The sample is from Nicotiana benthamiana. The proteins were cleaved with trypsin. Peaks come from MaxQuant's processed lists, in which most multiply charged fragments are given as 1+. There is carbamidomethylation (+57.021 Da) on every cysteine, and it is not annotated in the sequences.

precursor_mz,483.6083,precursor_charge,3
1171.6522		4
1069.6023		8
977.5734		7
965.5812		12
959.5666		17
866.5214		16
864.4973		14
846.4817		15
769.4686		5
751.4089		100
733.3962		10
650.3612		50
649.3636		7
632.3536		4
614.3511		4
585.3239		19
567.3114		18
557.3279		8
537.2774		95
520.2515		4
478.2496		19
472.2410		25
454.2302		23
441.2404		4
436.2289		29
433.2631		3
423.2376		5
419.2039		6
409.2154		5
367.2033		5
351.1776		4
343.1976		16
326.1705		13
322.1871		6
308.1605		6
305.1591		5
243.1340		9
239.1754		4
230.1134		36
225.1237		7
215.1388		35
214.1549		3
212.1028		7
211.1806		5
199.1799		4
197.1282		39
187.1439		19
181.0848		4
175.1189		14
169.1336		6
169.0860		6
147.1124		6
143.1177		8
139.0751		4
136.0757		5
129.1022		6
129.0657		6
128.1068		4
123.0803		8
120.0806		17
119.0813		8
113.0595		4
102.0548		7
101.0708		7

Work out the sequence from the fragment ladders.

Since the precursor at m/z 483.6083 has charge 3+, its neutral mass is 1447.803 Da.

The y ladder begins at 19.018 (water plus a proton) and is read from the C-terminus:
y1 175.1189: +156.1011 = R
y2 322.1871: +147.0682 = F
y3 436.2289: +114.0418 = N
y4 537.2774: +101.0485 = T
y5 650.3612: +113.0838 = L/I
y6 751.4089: +101.0477 = T
y7 864.4973: +113.0884 = L/I
y8 977.5734: +113.0761 = L/I
MH+ - last y ion: 471.24 = a stretch that the mass alone does not identify

The b ions, taken from the N-terminus, build up from a proton (1.007):
b2 243.1340: +242.1267 = a gap, perhaps E + L/I, or K + N
b4 472.2410: +229.1070 = a gap, perhaps Q + T
b5 585.3239: +113.0829 = L/I

What the steps support is {242.1267}{229.1070}LLTLTNFR; they leave the rest open. Mass does not tell L from I, so L stands for either.

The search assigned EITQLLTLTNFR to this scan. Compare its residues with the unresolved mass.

Gap 242.1267 -> EI (242.127)
Gap 229.1070 -> TQ (229.106)
Total: 1447.803 Da calculated, 1447.803 Da from the precursor.

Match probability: 99%
Peak assignments: 175.1189 [y1]; 322.1871 [y2]; 436.2289 [y3]; 537.2774 [y4]; 650.3612 [y5]; 751.4089 [y6]; 864.4973 [y7]; 977.5734 [y8]; 243.1340 [b2]; 472.2410 [b4]; 585.3239 [b5]; 305.1591 [y2-NH3]; 419.2039 [y3-NH3]; 520.2515 [y4-NH3]; 632.3536 [y5-H2O]; 733.3962 [y6-H2O]; 367.2033 [y6-H2O^2]; 846.4817 [y7-H2O]; 959.5666 [y8-H2O]; 225.1237 [b2-H2O]; 326.1705 [b3-H2O]; 454.2302 [b4-H2O]; 567.3114 [b5-H2O]; 102.0548 [a1]; 215.1388 [a2]; 557.3279 [a5]; 212.1028 [internal TQ-H2O]; 230.1134 [internal TQ]; 343.1976 [internal ITQ]; 101.0708 [Imm-Q]; 120.0806 [Imm-F]